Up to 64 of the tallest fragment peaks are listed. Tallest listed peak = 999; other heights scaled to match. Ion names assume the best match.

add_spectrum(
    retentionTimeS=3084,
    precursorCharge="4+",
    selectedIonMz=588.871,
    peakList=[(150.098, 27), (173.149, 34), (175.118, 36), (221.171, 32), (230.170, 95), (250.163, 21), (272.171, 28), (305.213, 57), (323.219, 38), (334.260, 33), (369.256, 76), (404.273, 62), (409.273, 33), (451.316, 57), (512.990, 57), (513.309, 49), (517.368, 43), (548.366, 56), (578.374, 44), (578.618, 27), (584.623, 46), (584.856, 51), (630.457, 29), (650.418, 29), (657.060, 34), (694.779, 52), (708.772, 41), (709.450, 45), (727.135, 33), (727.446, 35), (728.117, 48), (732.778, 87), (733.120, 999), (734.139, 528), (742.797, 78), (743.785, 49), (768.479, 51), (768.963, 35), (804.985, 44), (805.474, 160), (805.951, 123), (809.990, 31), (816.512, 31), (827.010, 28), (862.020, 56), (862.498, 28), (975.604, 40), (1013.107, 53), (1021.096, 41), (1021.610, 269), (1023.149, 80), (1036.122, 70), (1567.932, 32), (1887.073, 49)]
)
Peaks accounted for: 175.118 -> y1 +R | 272.171 -> y2 +P | 512.990 -> y8+++ | 862.020 -> y10++ +GE | 650.418 -> y12+++ +LL | 517.368 -> b2 +[TMTpro]-VL | 630.457 -> b3 +L | 816.512 -> b5 +GE | 768.479 -> b9++ | 709.450 -> y7-H2O++ | 975.604 -> b10-H2O++ | 584.623 -> precursor-NH3++++ | 305.213 -> intact tag
Proposed peptide: [TMTpro]-VLLGETGK[TMTpro]EK[TMTpro]LPR
Estimated confidence: high
Modifications: a TMTpro tag on the N-terminus, a TMTpro tag on K8 and a TMTpro tag on K10
Observed mass: 2351.455 Da
Residues the ladder does not order: G4-E5, T6-E9, K10-L11

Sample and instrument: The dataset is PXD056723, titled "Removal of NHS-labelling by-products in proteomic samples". Organisms in this study: Homo sapiens and Bos taurus. The digest was prepared with trypsin. Spectra were recorded on Orbitrap Ascend using HCD fragmentation.